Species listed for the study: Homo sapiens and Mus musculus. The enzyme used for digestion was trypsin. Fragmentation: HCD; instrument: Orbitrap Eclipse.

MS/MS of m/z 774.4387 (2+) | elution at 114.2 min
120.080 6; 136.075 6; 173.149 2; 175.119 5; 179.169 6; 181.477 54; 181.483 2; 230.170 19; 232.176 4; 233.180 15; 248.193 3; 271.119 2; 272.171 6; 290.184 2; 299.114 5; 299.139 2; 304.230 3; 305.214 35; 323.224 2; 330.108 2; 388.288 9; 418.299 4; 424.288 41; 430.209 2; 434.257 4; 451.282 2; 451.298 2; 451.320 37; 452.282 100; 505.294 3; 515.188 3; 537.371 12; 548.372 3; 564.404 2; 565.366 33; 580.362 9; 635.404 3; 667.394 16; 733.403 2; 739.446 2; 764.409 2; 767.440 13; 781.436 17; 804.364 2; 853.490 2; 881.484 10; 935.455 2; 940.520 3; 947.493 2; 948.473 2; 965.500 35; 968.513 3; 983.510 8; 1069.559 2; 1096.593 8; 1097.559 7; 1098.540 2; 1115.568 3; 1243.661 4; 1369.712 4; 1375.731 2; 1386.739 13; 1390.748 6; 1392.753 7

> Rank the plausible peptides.
[+304.2071]-FIQMGSEK[+304.2071]
Confidence: 90%

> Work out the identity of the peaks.
120.080 imm. F, 305.214 tag ion, 424.288 a1+, 430.209 int. IQMG, 451.320 y1+, 452.282 b1+, 537.371 a2+, 565.366 b2+, 580.362 y2+, 667.394 y3+, 853.490 a5+, 881.484 b5+, 940.520 a6+, 965.500 y6-H2O+, 968.513 b6+, 983.510 y6+, 1069.559 a7+, 1096.593 y7+, 1097.559 b7+

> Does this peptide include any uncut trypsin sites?
None were missed.